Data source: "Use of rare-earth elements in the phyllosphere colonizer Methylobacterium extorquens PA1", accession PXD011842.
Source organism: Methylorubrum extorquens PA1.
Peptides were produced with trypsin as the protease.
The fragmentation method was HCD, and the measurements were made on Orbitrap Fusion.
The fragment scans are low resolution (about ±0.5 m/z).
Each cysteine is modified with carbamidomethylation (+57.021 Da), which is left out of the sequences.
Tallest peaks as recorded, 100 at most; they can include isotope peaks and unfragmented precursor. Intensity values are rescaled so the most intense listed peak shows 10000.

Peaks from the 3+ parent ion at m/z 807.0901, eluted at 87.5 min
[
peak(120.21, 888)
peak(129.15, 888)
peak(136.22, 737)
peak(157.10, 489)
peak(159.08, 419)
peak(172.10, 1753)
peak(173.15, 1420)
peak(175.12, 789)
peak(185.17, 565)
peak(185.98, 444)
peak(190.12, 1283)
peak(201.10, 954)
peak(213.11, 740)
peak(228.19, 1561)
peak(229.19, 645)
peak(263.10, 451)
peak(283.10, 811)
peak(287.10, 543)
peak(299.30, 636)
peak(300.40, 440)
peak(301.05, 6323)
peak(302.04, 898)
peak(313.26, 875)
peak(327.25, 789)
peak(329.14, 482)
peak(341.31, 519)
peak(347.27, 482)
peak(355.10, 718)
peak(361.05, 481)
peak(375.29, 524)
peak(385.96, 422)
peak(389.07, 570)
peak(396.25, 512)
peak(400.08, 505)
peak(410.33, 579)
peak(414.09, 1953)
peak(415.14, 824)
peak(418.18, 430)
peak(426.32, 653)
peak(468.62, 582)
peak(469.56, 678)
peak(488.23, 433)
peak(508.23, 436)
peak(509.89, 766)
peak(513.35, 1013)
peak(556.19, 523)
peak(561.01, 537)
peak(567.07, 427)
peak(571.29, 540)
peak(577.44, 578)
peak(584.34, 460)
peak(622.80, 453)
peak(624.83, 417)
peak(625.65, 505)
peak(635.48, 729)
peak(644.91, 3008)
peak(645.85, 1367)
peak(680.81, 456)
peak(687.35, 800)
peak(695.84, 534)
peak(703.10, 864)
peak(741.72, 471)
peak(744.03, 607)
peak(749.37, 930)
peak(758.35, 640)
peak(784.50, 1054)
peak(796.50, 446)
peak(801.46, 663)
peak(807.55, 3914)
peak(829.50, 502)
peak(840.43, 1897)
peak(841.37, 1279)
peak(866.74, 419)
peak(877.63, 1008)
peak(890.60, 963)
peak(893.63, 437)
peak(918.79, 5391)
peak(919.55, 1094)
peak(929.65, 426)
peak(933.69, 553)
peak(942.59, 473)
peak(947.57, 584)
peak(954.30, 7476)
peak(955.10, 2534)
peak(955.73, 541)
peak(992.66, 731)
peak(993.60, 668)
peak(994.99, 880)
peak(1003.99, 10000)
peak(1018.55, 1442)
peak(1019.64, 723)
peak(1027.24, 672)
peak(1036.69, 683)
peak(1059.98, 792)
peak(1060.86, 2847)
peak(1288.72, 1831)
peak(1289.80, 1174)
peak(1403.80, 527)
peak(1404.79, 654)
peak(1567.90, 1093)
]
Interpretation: DGQIVAGVIYDPAKDELFIAER
Chance of being right: 99%
Other candidates: none
Modified residues: none | Elemental formula: C109H171N27O35 | Precursor mass error: +2.2 ppm | Explained intensity: 45% | Cleavages seen: 13 of 21 | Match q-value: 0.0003 | Residues the ladder does not order: D1-Q3, G7-V8, I9-Y10, P12-K14, E16-L17, A20-E21
What each peak is:
Imm-F	120.21
Imm-Y	136.22
y1	175.12
b3-18	283.10
b3	301.05
y3	375.29
b4-18	396.25
b4	414.09
y4	488.23
b5	513.35
b6	584.34
y5	635.48
y11^2	644.91
y14^2	840.43
y7	877.63
y16^2	918.79
y17^2	954.30
y8	992.66
y18-18^2 or y18-17^2	994.99
y18^2	1003.99
y11	1288.72
y11+i	1289.80
y12	1403.80